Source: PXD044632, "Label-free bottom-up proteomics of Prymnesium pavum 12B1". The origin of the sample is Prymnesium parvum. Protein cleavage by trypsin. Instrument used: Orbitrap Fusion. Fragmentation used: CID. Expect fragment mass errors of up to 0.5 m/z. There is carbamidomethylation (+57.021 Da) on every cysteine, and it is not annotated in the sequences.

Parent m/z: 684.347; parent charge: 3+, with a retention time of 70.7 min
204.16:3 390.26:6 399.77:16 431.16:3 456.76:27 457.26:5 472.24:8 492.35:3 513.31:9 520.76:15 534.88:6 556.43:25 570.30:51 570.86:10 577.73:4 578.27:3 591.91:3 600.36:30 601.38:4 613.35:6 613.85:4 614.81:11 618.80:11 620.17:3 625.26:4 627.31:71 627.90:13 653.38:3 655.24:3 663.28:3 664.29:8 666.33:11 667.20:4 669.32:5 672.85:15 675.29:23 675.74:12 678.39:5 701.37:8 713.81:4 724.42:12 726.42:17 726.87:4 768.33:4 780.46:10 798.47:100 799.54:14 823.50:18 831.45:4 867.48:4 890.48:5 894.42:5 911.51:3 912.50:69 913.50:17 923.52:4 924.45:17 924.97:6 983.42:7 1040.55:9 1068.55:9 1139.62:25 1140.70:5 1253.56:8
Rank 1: APGHYVVVCGVNPTPLGEGK
Confidence: 99%
Alternatives: none close
Mods: only the fixed ones | Chemical formula: C91H143N25O27S | Calculated monoisotopic mass: 2050.0306 Da | Explained intensity: 75% | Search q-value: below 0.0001 | Protein: formate--tetrahydrofolate ligase (AB1Y20_009274, A0AB34K080) | Residues: 93-112 | Protein's organism: Prymnesium parvum | Order not shown by the fragments: A1-V6, P15-L16, G17-E18, G19-K20
Peak labels: y(2) at 204.16 | y(4) at 390.26 | y(8)++ at 399.77 | y(9)++ at 456.76 | b(9)++ at 492.35 | b(10)++ at 520.76 | y(11)++ at 534.88 | b(11)++ at 570.30 | y(6) at 600.36 | y(6) iso1 at 601.38 | y(12)++ at 614.81 | b(12)-NH3++ or b(12)-H2O++ at 618.80 | b(6) at 625.26 | b(12)++ at 627.31 | y(13)++ at 664.29 | b(13)++ at 675.74 | precursor-H2O+++ at 678.39 | y(7) at 701.37 | y(14)++ at 713.81 | b(7) at 724.42 | b(14)++ at 726.42 | y(8)-H2O at 780.46 | y(8) at 798.47 | y(8) iso1 at 799.54 | b(8) at 823.50 | b(16)++ at 831.45 | y(9)-H2O at 894.42 | y(9) at 912.50 | b(18)++ at 924.45 | b(9) at 983.42 | b(10) at 1040.55 | y(11) at 1068.55 | b(11) at 1139.62 | b(11) iso1 at 1140.70 | b(12) at 1253.56